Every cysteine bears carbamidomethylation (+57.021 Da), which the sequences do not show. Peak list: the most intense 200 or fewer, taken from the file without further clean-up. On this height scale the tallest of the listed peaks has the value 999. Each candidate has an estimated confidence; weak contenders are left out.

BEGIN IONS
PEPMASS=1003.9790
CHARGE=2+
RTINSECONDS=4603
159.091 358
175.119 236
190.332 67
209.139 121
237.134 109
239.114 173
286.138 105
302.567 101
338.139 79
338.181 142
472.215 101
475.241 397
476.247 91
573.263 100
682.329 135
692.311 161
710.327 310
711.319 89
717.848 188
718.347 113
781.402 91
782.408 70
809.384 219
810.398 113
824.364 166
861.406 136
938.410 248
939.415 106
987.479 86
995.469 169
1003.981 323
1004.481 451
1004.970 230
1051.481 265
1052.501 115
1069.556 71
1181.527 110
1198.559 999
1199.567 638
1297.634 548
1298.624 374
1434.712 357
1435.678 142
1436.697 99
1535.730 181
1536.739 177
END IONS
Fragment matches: y1 +R 175.12, y3 +YH 475.24, y6 +SFD 824.36, y7 +N 938.41, y8 +L 1051.48, y9 +F 1198.56, y10 +V 1297.63, y11 +H 1434.71, y11(2+) 717.85, y12 +T 1535.73, y13(2+) +W 861.41, b3 +DGL 286.14, b4 +W 472.22, b5 +T 573.26, b6 +H 710.33, b7 +V 809.38, b9 +FL 1069.56, y9-NH3 1181.53, b6-H2O 692.31, a6 682.33, precursor-NH3(2+) 995.47, precursor(2+) 1003.98, HV-CO internal 209.14, HV internal 237.13, TH internal 239.11, THV internal 338.18, W immonium 159.09, y3 M+1 476.25, y11(2+) M+1 718.35, y7 M+1 939.42, precursor(2+) M+1 1004.48, y9 M+1 1199.57, y12 M+1 1536.74
Rank 1: DGLWTHVFLNSFDYHR
Conf.: 0.99
Alternative assignments: none
PTMs: none; Formula: C94H127N25O25; Monoisotopic mass: 2005.9435 Da; Precursor error: -0.0 ppm; Share of listed intensity explained: 83%; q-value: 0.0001; Species: Aspergillus brasiliensis; Order not shown by the fragments: D1-L3, S11-D13, Y14-H15

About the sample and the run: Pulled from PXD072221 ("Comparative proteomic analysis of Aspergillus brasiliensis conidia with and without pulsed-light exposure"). The analysed material came from Aspergillus brasiliensis CBS 101740. Proteolysis: trypsin. Measured on Q Exactive HF.